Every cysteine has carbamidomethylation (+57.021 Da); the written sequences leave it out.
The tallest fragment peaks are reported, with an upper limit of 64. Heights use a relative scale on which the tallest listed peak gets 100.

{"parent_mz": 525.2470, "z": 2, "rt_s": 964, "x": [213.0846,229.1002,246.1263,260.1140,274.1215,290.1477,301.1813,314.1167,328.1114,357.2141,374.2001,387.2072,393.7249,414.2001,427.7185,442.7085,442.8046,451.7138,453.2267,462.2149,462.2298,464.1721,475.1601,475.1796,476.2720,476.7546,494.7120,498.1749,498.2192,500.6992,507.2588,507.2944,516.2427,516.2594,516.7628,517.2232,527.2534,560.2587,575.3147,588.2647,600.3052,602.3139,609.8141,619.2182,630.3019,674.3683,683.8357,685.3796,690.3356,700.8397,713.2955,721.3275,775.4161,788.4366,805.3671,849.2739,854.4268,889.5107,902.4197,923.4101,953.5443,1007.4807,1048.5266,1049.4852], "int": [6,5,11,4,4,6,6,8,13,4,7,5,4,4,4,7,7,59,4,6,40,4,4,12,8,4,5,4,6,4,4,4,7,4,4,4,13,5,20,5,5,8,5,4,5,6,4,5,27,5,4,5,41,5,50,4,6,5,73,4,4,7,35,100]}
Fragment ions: 290.1477 y2, 462.2298 y4, 575.3147 y5, 690.3356 y6, 805.3671 y7, 902.4197 y8, 451.7138 y8(2+), 475.1796 b4, 588.2647 b5, 442.7085 y8-H2O(2+), 516.2427 precursor-H2O(2+), 1049.4852 precursor, 213.0846 internal PD, 328.1114 internal PDD
Proposed sequence: FPDDITADR
Conf.: near certain, 99%
Precursor mass error: -2.9 ppm
Intensity explained: 57%
Cleavages seen: 6 of 8
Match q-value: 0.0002
Organism: Akkermansia muciniphila
Cleavage: one end was not made by the enzyme
Residues the ladder does not order: T6-A7, D8-R9

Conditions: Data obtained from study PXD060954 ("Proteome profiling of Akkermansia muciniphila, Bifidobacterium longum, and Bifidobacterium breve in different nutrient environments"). The sample originates from Akkermansia muciniphila ATCC BAA-835. Enzyme used for proteolysis: trypsin. Note that the instrument was timsTOF Pro.